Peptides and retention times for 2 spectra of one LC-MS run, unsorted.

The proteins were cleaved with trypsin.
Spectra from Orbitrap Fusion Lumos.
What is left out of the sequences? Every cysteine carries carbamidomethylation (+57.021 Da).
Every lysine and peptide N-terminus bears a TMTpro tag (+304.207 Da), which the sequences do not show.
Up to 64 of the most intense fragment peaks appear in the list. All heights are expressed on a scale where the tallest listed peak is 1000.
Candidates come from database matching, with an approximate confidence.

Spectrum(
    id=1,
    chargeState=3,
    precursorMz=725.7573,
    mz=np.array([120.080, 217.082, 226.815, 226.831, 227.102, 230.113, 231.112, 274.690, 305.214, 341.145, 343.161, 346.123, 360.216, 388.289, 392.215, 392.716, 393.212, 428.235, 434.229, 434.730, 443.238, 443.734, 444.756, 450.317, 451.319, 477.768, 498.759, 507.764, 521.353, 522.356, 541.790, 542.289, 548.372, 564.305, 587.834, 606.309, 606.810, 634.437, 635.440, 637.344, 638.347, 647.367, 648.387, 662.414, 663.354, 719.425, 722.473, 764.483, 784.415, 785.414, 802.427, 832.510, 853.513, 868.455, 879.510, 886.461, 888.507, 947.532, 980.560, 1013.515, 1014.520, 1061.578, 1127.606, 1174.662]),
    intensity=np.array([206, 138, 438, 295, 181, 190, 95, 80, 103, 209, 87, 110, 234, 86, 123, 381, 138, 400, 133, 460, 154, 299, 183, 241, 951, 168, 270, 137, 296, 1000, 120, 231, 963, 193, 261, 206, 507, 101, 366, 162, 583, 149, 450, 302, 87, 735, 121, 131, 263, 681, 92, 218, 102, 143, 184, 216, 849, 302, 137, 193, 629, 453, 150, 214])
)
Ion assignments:
451.319	y1 +K
548.372	y2 +P
274.690	y2++
662.414	y3 +N
888.507	y5 +PE
444.756	y5++
648.387	b3 +LTE
719.425	b4 +A
832.510	b5 +L
947.532	b6 +N[Deamidated]
1061.578	b7 +N
1174.662	b8 +L
341.145	int PEN
343.161	int LN[Deamidated]N
305.214	whole tag
Candidate: LTEALN[Deamidated]NLIPENPK [0.95]
tR = 86.8 min

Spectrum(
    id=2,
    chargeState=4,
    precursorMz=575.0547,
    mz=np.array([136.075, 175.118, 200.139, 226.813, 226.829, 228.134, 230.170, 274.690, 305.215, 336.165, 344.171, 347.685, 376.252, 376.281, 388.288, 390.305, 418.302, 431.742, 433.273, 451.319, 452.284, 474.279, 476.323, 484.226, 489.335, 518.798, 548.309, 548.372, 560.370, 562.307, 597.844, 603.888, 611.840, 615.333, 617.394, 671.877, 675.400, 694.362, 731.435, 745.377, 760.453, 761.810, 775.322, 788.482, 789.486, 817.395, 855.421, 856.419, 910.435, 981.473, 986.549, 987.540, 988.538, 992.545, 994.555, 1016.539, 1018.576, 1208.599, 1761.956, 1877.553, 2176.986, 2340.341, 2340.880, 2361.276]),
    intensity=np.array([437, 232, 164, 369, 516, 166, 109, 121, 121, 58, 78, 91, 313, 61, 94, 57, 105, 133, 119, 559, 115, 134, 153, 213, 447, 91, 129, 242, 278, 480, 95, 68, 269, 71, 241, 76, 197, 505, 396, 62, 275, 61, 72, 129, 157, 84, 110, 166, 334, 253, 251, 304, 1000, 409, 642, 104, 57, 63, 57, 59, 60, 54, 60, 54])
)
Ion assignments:
175.118	y1 +R
484.226	y4 +GHD
694.362	y6 +PI
347.685	y6++
910.435	y8 +SE
981.473	y9 +A
1208.599	y11 +NL
376.252	b1 +A
489.335	b2 +L
560.370	b3 +A
617.394	b4 +G
731.435	b5 +N
305.215	whole tag
Candidate: ALAGNMNINLASEPIGHDR [0.99]
tR = 68.0 min